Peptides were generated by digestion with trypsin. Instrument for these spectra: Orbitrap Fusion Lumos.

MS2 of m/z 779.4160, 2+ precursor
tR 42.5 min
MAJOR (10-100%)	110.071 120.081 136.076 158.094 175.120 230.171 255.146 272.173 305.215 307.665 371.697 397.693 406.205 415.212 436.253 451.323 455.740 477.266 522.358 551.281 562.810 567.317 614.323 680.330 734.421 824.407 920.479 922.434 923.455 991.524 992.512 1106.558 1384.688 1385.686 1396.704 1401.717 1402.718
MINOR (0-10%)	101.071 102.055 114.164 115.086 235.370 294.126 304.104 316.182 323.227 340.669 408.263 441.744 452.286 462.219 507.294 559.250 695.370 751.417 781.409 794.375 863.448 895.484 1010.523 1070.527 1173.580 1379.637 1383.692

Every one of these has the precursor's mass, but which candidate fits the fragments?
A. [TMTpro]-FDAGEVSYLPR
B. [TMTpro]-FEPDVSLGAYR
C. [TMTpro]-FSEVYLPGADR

A fits best.

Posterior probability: 99%
Explained peaks: 991.52 y9, 120.08 Imm-F, 255.15 y2-NH3, 734.42 y6, 824.41 b5, 136.08 Imm-Y, 175.12 y1, 272.17 y2, 992.51 b7-H2O, 567.32 b2, 1106.56 y10, 305.22 intact tag, 920.48 y8, 158.09 y1-NH3, 863.45 y7, 1383.69 b10, 102.06 Imm-E, 695.37 b4, 1173.58 b8, 1010.52 b7, 452.29 b1